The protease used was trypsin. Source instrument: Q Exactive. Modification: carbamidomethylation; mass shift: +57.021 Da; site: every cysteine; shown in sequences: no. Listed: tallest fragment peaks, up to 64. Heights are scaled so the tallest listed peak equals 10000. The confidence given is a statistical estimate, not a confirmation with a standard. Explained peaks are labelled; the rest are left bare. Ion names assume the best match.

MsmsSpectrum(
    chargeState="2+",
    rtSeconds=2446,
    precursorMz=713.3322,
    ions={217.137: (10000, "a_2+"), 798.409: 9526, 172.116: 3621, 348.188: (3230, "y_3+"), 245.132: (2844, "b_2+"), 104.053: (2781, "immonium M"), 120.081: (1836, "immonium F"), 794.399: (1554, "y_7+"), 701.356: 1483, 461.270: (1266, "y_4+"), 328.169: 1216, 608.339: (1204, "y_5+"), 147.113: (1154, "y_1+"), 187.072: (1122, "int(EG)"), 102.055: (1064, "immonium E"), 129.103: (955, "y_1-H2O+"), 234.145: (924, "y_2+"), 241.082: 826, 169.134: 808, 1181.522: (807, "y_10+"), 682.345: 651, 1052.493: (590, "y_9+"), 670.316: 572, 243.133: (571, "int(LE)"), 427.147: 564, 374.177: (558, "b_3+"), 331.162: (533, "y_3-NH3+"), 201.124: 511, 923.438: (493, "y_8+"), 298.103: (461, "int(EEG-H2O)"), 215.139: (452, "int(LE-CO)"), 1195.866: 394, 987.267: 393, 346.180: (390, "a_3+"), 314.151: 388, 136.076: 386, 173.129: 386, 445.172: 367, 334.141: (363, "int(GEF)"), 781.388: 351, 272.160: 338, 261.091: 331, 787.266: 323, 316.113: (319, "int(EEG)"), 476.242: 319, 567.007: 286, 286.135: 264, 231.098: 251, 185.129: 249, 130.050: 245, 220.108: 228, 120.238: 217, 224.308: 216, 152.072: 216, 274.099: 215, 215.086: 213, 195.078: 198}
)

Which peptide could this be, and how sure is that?
MLEEEGEFINSK, probability 0.99

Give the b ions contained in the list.
b2 and b3.